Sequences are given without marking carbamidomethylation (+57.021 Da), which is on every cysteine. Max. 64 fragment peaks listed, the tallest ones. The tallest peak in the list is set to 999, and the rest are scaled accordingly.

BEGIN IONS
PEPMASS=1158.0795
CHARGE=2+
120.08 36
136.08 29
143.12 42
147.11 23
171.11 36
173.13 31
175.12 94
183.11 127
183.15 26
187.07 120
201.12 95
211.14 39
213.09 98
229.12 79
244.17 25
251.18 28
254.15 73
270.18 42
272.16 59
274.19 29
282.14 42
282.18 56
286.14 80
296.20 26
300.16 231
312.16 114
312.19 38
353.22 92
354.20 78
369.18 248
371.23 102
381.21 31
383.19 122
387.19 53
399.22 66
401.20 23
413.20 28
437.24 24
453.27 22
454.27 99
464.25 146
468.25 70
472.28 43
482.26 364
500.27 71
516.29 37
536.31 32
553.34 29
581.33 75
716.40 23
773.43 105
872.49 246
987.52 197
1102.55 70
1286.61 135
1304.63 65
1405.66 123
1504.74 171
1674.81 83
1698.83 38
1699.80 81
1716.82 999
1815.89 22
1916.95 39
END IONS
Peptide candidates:
1) EGIVTVPDVTW(+15.99)DDVGSLNQVR [strong]
Elemental formula: C100H159N27O36 | Precursor error: +0.1 ppm | Intensity explained: 71% | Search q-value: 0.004 | Protein match: Nuclear valosin-containing protein-like (LOC118267430, A0A2H1WAY0) | Location: 562-582 | Order not shown by the fragments: E1-G2, P7-D8, S16-L17, N18-Q19
Fragment annotation:
mz,ion
143.12,internal GI-28
171.11,internal GI
173.13,internal VT-28
175.12,y1
183.11,internal VT-18
187.07,b2
201.12,internal VT
213.09,internal PD
270.18,internal GIV
272.16,a3
274.19,y2
282.14,b3-18
300.16,b3
312.16,internal VPD
371.23,a4
381.21,b4-18
399.22,b4
413.20,internal TVPD
472.28,a5
482.26,b5-18
500.27,b5
516.29,y4
581.33,b6-18
716.40,y6
773.43,y7
872.49,y8
987.52,y9
1102.55,y10
1286.61,y11-18
1304.63,y11
1405.66,y12
1504.74,y13
1699.80,y15-17
1716.82,y15
1815.89,y16
1916.95,y17

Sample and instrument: Species listed for the study: Spodoptera frugiperda and Trichoplusia ni. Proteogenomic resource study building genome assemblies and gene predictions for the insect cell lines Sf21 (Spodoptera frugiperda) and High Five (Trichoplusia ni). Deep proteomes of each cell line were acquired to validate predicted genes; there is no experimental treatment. Experimental condition: strain: Sf21; material: cells; extract: tryptic peptides, high pH reversed-phase prefractionated; method: MaxQuant Andromeda peak list, HCD FTMS. Digestion: trypsin. Where isotope peaks gave a fragment's charge, it was converted to its singly charged m/z.